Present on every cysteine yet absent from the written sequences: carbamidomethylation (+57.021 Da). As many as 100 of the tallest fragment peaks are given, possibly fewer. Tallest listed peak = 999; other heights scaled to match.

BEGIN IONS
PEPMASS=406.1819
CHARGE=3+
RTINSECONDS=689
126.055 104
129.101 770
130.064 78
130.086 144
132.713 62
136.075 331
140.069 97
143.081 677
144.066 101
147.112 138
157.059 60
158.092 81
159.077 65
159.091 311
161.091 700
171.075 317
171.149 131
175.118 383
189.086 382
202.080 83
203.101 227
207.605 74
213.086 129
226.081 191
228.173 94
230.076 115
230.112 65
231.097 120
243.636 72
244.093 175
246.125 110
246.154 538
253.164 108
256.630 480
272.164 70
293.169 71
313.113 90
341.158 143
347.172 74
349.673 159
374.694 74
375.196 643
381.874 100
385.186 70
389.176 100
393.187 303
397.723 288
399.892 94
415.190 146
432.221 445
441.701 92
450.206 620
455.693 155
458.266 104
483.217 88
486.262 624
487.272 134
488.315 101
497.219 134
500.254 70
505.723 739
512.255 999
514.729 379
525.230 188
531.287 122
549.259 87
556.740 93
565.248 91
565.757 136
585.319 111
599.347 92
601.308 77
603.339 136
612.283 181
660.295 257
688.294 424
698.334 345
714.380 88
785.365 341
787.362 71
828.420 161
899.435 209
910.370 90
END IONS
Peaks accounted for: [(158.092, "y_1-NH3"), (159.091, "imm. W"), (161.091, "a_2"), (171.075, "b_2-H2O"), (175.118, "y_1"), (189.086, "b_2"), (202.080, "internal-NS"), (203.101, "internal-TE-CO"), (213.086, "internal-TE-H2O"), (226.081, "internal-EN-H2O"), (231.097, "internal-TE"), (244.093, "internal-EN"), (246.154, "y_2"), (256.630, "y_4++"), (341.158, "y_5-NH3++"), (349.673, "y_5++"), (375.196, "y_3"), (393.187, "y_6++"), (450.206, "y_7++"), (505.723, "y_8-H2O++"), (512.255, "y_4"), (514.729, "y_8++"), (556.740, "y_9-NH3++"), (565.248, "y_9++"), (698.334, "y_5"), (785.365, "y_6")]
Proposed peptide: STENSWHEAR
Assignment confidence: high, 99%
Mods: none | Molecular formula: C50H73N17O19 | Error: -2.5 ppm | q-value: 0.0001 | Protein: WW domain-containing protein (tcer-1, Q95PX7) | Species: Caenorhabditis elegans | Precursor neutral mass: 1215.524 Da | Residues the ladder does not order: none

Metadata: The sample was prepared from Caenorhabditis elegans. Sample conditions: material: embryos; treatment: heat stress (26 °C); extract: GFP-Trap immunoprecipitation. The proteins underwent trypsin digestion. MS instrument: Orbitrap Exploris 480 | fragmentation: HCD.